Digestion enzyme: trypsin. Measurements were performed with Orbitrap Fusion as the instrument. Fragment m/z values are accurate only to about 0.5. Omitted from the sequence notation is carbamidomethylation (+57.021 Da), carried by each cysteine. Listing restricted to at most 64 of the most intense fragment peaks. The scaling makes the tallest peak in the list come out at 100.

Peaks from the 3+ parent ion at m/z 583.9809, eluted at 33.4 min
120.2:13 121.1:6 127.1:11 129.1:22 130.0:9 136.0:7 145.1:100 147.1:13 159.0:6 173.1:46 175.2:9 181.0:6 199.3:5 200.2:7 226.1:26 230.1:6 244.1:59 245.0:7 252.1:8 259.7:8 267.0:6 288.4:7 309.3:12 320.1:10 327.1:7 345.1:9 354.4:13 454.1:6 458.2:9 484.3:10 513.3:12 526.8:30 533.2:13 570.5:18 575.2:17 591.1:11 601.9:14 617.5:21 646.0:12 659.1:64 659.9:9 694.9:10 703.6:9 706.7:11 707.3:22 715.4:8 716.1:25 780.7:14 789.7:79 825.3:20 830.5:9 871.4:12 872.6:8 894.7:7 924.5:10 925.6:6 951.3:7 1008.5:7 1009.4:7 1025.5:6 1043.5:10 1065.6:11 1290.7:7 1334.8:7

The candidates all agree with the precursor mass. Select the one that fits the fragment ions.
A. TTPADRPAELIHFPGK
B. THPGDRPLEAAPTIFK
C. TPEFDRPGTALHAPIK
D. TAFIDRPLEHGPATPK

Result: D, TAFIDRPLEHGPATPK.

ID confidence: 0.99
Fragment assignments:
mz,ion
120.2,immonium F
129.1,y1-H2O
145.1,a2
147.1,y1
173.1,b2
226.1,y2-H2O
244.1,y2
320.1,b3
327.1,y3-H2O
345.1,y3
354.4,y7++
458.2,b8++
513.3,y5
526.8,y14+++
570.5,y6
591.1,b10++
601.9,y11++
659.1,y12++ or b12-H2O++
703.6,b13++
707.3,y7
716.1,y13++
780.7,y14-H2O++
789.7,y14++
825.3,y15++
1025.5,b9-H2O
1043.5,b9
1334.8,b12